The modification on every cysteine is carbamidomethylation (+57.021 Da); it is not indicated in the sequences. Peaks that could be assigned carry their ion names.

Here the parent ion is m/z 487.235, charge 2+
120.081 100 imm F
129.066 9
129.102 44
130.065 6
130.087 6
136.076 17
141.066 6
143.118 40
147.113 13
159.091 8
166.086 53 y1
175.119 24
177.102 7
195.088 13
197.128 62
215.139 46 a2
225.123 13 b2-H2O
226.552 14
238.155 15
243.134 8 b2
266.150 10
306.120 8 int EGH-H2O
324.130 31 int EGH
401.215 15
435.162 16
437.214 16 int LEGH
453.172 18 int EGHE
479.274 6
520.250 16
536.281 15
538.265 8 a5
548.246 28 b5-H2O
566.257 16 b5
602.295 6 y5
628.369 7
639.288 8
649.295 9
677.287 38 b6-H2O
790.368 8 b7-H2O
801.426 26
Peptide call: ELEGHELF
Confidence: high
Formula: C44H64N10O15
Theoretical neutral mass: 972.4553 Da
Explained intensity: 49%
Measured neutral mass: 972.455 Da
Order not fixed by the main ion series: E1-L2, G4-H5, E6-L7

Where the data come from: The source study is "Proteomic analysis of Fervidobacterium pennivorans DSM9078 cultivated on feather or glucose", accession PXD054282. The sample originates from Fervidobacterium pennivorans DSM 9078. Conditions of this sample: strain: DSM 9078; genome: CP003260. The digest was prepared with trypsin. The mass spectrometer was Orbitrap Exploris 480.